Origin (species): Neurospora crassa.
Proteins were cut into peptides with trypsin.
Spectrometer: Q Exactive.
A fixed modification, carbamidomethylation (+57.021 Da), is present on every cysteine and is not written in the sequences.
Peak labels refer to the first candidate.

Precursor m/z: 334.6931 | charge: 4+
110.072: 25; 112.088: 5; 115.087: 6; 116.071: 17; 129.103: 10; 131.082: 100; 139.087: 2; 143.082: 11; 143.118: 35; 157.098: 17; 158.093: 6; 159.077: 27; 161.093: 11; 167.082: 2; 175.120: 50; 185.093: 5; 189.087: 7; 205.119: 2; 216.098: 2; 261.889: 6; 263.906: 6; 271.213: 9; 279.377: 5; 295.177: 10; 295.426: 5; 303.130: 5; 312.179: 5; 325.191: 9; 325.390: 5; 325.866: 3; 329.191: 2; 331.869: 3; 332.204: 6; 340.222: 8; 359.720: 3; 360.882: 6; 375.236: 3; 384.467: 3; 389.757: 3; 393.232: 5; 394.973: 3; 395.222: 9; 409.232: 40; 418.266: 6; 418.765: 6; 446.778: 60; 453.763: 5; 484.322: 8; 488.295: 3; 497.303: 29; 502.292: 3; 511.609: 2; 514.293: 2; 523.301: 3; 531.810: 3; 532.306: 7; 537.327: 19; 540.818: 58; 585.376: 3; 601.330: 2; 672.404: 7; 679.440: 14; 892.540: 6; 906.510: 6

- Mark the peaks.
  m/z 131.082: a(2)
m/z 446.778: y(8)^2
m/z 540.818: y(10)^2
m/z 175.120: y(1)
m/z 409.232: y(3)
m/z 497.303: y(9)^2
m/z 159.077: b(2)
m/z 110.072: imm. H
m/z 537.327: y(4)
m/z 157.098: internal-GV
m/z 679.440: y(5)
m/z 161.093: internal-ST-28
m/z 295.177: y(11)^4
m/z 129.103: internal-GV-28
m/z 271.213: internal-K(+14.02)K
m/z 340.222: y(5)^2
m/z 532.306: y(10)-17^2
m/z 189.087: internal-ST
m/z 360.882: y(10)^3
m/z 418.765: y(7)^2 M+1
m/z 158.093: y(1)-17
m/z 418.266: y(7)^2
m/z 393.232: y(11)^3
m/z 312.179: y(2)
m/z 185.093: internal-PS
m/z 303.130: internal-STGG
m/z 295.426: y(11)^4 M+1
m/z 112.088: imm. R-17
m/z 488.295: y(9)-18^2
m/z 531.810: y(10)-18^2
m/z 389.757: y(6)^2
m/z 331.869: y(9)^3
m/z 167.082: internal-PS-18
m/z 205.119: y(3)^2
m/z 216.098: internal-TGG

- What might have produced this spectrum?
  {"SAPSTGGVK(+14.02)KPHR": "90%"}